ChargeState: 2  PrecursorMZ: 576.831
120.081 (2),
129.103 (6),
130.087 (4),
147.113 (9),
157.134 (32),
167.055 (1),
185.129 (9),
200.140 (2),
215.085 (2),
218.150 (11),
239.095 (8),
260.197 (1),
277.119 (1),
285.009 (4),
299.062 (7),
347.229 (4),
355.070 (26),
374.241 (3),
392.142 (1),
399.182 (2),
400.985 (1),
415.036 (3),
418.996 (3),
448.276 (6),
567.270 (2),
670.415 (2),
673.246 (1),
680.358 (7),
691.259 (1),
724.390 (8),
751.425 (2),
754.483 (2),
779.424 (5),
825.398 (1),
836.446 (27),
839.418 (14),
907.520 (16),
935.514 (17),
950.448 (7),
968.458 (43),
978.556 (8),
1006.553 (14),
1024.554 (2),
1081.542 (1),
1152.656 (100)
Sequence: C(+39.99)VRPALVGVAK
Reliability: 70%
Fragment matches: 1152.656 is parent, 836.446 is b8, 935.514 is b9, 907.520 is a9, 1006.553 is b10, 218.150 is y2, 147.113 is y1, 978.556 is a10, 680.358 is b6, 129.103 is y1-H2O, 779.424 is b7, 130.087 is y1-NH3, 374.241 is y4, 754.483 is y8, 399.182 is b3, 751.425 is a7, 200.140 is y2-H2O, 215.085 is a2, 567.270 is b5

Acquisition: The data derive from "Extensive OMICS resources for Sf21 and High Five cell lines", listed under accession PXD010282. Species in the dataset: Spodoptera frugiperda and Trichoplusia ni. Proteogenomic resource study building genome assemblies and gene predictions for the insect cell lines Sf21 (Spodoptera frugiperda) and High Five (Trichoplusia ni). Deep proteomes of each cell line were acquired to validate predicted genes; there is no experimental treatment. Recorded for this sample: strain: High Five; material: cells; extract: tryptic peptides, high pH reversed-phase prefractionated; method: MaxQuant Andromeda peak list, HCD FTMS. Cleavage enzyme: trypsin. Fragment m/z values are singly charged equivalents where a charge could be assigned, and as recorded otherwise.